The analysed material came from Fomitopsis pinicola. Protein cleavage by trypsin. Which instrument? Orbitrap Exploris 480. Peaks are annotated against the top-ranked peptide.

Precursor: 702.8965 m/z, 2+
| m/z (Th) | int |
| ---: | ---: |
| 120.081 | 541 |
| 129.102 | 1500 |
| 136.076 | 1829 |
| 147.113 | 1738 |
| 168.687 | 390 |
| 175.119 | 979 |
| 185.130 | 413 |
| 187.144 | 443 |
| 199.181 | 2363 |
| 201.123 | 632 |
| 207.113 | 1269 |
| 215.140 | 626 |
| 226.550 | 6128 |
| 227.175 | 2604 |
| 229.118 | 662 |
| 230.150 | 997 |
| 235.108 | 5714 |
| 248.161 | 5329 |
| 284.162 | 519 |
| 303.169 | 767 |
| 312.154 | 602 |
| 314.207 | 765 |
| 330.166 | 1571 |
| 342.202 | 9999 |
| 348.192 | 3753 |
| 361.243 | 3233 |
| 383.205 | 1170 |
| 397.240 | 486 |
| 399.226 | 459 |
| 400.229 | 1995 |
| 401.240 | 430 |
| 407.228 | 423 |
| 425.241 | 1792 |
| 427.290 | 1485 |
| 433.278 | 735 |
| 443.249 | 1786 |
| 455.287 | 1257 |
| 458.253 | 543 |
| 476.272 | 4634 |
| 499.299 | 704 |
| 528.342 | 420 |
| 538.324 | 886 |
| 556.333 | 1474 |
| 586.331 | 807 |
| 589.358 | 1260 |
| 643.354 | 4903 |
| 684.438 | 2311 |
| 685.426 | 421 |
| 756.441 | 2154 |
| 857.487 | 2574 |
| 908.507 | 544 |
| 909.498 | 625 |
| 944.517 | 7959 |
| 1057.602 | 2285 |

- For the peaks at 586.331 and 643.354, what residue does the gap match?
  gap=57.023; residue=glycine (G); residue mass=57.021

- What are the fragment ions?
  175.119 (y1), 400.229 (y4), 499.299 (y5), 586.331 (y6), 643.354 (y7), 756.441 (y8), 857.487 (y9), 944.517 (y10), 1057.602 (y11), 235.108 (b2), 348.192 (b3), 383.205 (y4-NH3), 207.113 (a2), 284.162 (internal SVP), 314.207 (internal LIS), 136.076 (imm(Y))

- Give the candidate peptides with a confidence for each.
  YALISTIGSVPGAR - very high

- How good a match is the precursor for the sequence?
  m/z calculated: 702.8959. Resulting error: +0.8 ppm.